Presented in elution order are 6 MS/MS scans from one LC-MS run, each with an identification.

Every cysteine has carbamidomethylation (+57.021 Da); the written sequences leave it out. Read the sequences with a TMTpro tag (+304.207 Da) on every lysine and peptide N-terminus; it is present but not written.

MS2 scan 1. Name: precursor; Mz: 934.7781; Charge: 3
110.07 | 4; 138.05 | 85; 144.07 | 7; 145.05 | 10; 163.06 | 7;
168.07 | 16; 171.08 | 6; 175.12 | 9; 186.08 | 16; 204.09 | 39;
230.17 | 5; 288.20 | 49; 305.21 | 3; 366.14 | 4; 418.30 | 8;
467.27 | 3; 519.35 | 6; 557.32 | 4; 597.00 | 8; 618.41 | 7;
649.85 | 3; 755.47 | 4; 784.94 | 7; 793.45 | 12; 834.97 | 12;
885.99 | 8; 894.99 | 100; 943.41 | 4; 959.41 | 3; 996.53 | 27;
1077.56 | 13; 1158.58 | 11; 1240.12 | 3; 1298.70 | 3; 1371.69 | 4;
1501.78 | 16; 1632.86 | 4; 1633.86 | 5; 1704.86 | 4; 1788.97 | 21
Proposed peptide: ITVHGN[+1216.4229]GSLDIR
Reliability: good
Cleavages seen: 6 of 11
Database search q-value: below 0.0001
Identified fragments: 894.99: Y1(2+) | 138.05: HexNAc fragment | 288.20: y2 | 204.09: HexNAc | 996.53: Y2(2+) | 1788.97: Y1 | 168.07: HexNAc-2H2O | 186.08: HexNAc-H2O | 1077.56: Y3(2+) | 793.45: Y0(2+) | 1158.58: Y4(2+) | 175.12: y1 | 597.00: Y1(3+) | 418.30: b1 | 618.41: b3 | 144.07: HexNAc fragment | 519.35: b2 | 366.14: HexHexNAc | 755.47: b4 | 110.07: Imm-H | 1298.70: b10 | 305.21: whole tag | 649.85: b10(2+)

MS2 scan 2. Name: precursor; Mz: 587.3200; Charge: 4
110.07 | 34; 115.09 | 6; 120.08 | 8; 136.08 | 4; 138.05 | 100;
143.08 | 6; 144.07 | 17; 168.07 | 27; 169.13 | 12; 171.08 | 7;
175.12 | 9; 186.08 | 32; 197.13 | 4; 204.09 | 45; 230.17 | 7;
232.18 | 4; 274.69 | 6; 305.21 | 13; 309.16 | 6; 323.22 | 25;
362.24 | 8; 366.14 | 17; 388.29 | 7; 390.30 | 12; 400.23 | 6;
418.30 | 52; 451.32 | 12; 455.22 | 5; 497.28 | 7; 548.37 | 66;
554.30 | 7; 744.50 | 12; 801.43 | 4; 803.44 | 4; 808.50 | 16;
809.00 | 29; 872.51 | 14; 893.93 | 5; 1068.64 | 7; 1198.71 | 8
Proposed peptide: IPQT[+730.2644]QPVPK
Reliability: good
Cleavages seen: 4 of 8
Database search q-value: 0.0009
Identified fragments: 138.05: HexNAc fragment | 548.37: y2 | 418.30: b1 | 204.09: HexNAc | 186.08: HexNAc-H2O | 809.00: Y0(2+)+i | 168.07: HexNAc-2H2O | 144.07: HexNAc fragment | 366.14: HexHexNAc | 808.50: Y0(2+) | 872.51: b5 | 305.21: whole tag | 744.50: y4 | 451.32: y1 | 169.13: internal-PV-CO | 390.30: a1 | 1198.71: y8 | 1068.64: b7 | 274.69: y2(2+) | 455.22: internal-PQTQ | 197.13: internal-PV

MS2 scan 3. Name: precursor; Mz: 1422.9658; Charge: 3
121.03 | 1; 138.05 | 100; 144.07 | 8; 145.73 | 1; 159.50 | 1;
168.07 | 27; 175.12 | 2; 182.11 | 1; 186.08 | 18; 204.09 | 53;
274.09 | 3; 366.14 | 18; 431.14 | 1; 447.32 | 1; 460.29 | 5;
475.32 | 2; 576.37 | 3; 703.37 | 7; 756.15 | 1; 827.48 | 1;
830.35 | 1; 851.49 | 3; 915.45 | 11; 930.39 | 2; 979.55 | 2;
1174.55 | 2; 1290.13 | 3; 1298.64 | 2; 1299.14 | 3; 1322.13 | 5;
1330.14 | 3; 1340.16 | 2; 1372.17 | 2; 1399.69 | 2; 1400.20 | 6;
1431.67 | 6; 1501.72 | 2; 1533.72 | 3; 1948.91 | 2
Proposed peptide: GLTFQQNASSM[+15.9949]CVPDQDTAIR carrying about 1607 Da of N-glycan of unsettled composition, taking the precursor as the M+1 isotope peak
Reliability: good
Identified fragments: 138.05: HexNAc fragment | 204.09: HexNAc | 168.07: HexNAc-2H2O | 366.14: HexHexNAc | 186.08: HexNAc-H2O | 915.45: y8 | 144.07: HexNAc fragment | 703.37: y6 | 1431.67: Y1(2+) | 460.29: y4 | 1330.14: Y0(2+) | 851.49: b5 | 576.37: b3 | 175.12: y1 | 1174.55: y10 | 475.32: b2 | 979.55: b6 | 447.32: a2

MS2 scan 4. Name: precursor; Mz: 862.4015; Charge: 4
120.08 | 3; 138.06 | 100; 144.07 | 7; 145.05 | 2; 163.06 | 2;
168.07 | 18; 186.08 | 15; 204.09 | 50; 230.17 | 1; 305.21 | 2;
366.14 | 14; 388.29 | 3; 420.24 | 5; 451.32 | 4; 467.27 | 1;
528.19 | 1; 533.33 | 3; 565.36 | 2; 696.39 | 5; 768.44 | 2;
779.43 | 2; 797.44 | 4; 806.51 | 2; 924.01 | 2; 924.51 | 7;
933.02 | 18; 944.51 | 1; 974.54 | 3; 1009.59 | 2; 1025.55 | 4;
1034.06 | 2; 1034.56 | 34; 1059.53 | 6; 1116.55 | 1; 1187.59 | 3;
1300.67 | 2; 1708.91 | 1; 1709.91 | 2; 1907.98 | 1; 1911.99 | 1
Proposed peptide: DIYTFDGALN[+1581.5551]K
Reliability: good
Cleavages seen: 10 of 10
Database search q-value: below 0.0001
Identified fragments: 138.06: HexNAc fragment | 204.09: HexNAc | 1034.56: Y1(2+) | 168.07: HexNAc-2H2O | 933.02: Y0(2+) | 186.08: HexNAc-H2O | 366.14: HexHexNAc | 144.07: HexNAc fragment | 1059.53: b6 | 696.39: b3 | 420.24: b1 | 451.32: y1 | 797.44: b4 | 1187.59: b8 | 120.08: Imm-F | 533.33: b2 | 565.36: y2 | 806.51: y5 | 305.21: whole tag | 779.43: b4-H2O | 1300.67: b9 | 1116.55: b7 | 528.19: Hex2HexNAc | 944.51: b5

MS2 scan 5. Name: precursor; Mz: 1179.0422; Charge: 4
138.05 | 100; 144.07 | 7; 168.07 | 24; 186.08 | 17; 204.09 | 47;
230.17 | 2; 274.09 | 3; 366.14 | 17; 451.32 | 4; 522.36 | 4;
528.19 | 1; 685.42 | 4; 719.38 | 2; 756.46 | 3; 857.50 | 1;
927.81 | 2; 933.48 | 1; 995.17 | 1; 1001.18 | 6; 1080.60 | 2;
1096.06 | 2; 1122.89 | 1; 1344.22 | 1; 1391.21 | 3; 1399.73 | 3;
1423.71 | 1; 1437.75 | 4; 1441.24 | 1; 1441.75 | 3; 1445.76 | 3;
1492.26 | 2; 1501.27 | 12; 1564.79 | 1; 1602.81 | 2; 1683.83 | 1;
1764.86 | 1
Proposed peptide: YELRVDLEDFENNTAYAK plus an N-glycan near 1915 Da; its composition is open
Reliability: good
Identified fragments: 138.05: HexNAc fragment | 204.09: HexNAc | 168.07: HexNAc-2H2O | 366.14: HexHexNAc | 186.08: HexNAc-H2O | 1501.27: Y1(2+) | 144.07: HexNAc fragment | 1001.18: Y1(3+) | 522.36: y2 | 685.42: y3 | 1437.75: b9 | 451.32: y1 | 1399.73: Y0(2+) | 756.46: y4 | 719.38: b9(2+) | 1080.60: b6 | 1602.81: Y2(2+) | 1683.83: Y3(2+) | 1764.86: Y4(2+) | 933.48: Y0(3+) | 528.19: Hex2HexNAc | 857.50: y5 | 1122.89: Y3(3+)

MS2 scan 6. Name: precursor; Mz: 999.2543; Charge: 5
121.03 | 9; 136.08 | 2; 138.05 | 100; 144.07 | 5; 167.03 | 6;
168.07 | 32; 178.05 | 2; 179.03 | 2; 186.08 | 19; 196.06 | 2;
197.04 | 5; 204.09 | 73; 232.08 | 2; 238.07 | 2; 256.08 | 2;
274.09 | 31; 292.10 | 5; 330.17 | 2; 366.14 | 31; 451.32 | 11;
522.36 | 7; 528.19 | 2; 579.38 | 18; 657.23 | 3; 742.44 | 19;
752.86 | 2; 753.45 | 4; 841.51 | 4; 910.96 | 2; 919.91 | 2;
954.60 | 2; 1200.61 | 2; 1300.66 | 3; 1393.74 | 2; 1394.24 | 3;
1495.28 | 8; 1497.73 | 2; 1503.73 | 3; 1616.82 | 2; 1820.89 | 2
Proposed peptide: SLTFN[+2204.7724]ETYQDISELVYGAK via the M+1 peak
Reliability: good
Cleavages seen: 9 of 18
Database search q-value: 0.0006
Identified fragments: 138.05: HexNAc fragment | 204.09: HexNAc | 168.07: HexNAc-2H2O | 274.09: NeuAc-H2O | 366.14: HexHexNAc | 186.08: HexNAc-H2O | 742.44: y4 | 579.38: y3 | 451.32: y1 | 1495.28: Y1(2+) | 522.36: y2 | 292.10: NeuAc | 144.07: HexNAc fragment | 841.51: y5 | 753.45: b4 | 1394.24: Y0(2+)+i | 1503.73: b10 | 657.23: HexHexNAcNeuAc | 528.19: Hex2HexNAc | 1616.82: b11 | 330.17: internal-ISE | 136.08: Imm-Y | 954.60: y6 | 1393.74: Y0(2+)

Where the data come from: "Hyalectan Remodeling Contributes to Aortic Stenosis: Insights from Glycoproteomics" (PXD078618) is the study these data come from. Species: Homo sapiens. Glycoproteomic profiling of human aortic valve leaflets to study extracellular matrix and proteoglycan (hyalectan) remodeling in calcific aortic valve disease. Control valves from transplant donors were compared with noncalcified and calcified regions of diseased valves, multiplexed by TMTpro labelling with a pooled reference channel. Guanidine HCl extracts of valve leaflets; reduction, alkylation, trypsin/LysC digestion, C18 cleanup, TMTpro 16plex labelling, HILIC-Z glycopeptide enrichment into 16 fractions; nanoLC C18 on Orbitrap Ascend with HCD-alt-EThcD. Sample conditions: material: aortic valve leaflet; extract: guanidine HCl extract, glycopeptide enriched (HILIC-Z); multiplexed groups: control valve, noncalcified and calcified regions of diseased valve, pooled reference. The enzyme used for digestion was trypsin. Measured on Orbitrap Ascend (HCD).